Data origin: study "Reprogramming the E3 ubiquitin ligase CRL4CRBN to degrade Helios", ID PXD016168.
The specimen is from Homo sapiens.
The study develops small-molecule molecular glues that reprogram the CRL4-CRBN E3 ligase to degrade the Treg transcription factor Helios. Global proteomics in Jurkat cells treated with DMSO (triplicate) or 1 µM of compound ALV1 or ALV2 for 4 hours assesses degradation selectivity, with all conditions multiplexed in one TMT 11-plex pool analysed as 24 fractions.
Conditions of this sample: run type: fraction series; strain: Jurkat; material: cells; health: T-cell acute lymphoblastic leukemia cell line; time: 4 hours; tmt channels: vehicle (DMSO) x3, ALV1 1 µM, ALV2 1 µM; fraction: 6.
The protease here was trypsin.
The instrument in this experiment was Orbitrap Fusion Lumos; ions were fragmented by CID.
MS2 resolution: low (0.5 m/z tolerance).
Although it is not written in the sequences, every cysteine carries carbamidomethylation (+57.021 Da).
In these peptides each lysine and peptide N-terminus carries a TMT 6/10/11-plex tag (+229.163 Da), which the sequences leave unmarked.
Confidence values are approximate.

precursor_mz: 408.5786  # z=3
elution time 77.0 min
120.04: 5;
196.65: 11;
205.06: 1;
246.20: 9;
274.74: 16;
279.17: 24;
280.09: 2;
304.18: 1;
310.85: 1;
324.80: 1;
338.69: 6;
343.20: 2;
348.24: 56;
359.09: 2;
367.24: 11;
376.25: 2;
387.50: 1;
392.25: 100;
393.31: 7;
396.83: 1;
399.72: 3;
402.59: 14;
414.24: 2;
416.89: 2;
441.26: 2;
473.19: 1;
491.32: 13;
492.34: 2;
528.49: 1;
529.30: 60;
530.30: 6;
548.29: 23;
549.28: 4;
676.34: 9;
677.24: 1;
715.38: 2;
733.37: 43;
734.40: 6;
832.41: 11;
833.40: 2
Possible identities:
- FNGQATK, more likely than not
Annotated peaks:
120.04,imm F
246.20,b2^2+
274.74,y3^2+ or b3^2+
367.24,y5^2+
376.25,y1
402.59,precursor-H2O^3+
491.32,b2
492.34,b2 13C
548.29,y3 or b3
676.34,b4 or y4
715.38,y5-H2O
733.37,y5
734.40,y5 13C